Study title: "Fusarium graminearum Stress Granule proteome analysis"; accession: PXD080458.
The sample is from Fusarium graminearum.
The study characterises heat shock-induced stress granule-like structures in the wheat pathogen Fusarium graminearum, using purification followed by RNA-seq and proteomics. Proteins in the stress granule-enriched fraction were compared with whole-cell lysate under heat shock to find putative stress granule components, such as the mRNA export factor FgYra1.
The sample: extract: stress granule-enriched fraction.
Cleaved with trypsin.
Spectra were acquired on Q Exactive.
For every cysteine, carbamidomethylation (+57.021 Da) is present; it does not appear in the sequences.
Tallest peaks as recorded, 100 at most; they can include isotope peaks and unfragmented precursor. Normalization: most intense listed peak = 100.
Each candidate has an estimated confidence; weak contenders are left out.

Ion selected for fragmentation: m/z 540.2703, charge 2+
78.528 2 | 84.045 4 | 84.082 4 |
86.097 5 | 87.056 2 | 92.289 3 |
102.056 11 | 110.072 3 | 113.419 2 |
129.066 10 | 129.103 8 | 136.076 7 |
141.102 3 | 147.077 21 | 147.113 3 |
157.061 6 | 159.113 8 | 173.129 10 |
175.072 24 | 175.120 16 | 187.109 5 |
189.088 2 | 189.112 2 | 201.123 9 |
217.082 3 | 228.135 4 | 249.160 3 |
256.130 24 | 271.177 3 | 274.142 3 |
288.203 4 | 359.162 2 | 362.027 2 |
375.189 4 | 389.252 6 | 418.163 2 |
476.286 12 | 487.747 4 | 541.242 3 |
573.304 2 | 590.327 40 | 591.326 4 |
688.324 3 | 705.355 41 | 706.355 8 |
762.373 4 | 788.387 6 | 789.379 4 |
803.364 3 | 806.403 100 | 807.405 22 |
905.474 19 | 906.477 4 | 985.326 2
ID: SSVTDNSTLR (confidence 0.99)
Modifications: none; Error: +0.5 ppm; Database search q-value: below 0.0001; Neutral mass: 1078.526 Da; Order not shown by the fragments: none
Annotated peaks: 175.120 y1, 288.203 y2, 389.252 y3, 476.286 y4, 590.327 y5, 705.355 y6, 806.403 y7, 905.474 y8, 175.072 b2, 274.142 b3, 375.189 b4, 271.177 y2-17, 573.304 y5-17, 688.324 y6-17, 788.387 y7-18, 789.379 y7-17, 487.747 y9-18(2+), 157.061 b2-18, 256.130 b3-18, 147.077 a2, 159.113 int SV-28, 173.129 int VT-28, 187.109 int SV, 189.088 int ST, 201.123 int VT, 217.082 int TD, 86.097 immonium L/I, 87.056 immonium N, 591.326 y5 iso1, 706.355 y6 iso1, 807.405 y7 iso1, 906.477 y8 iso1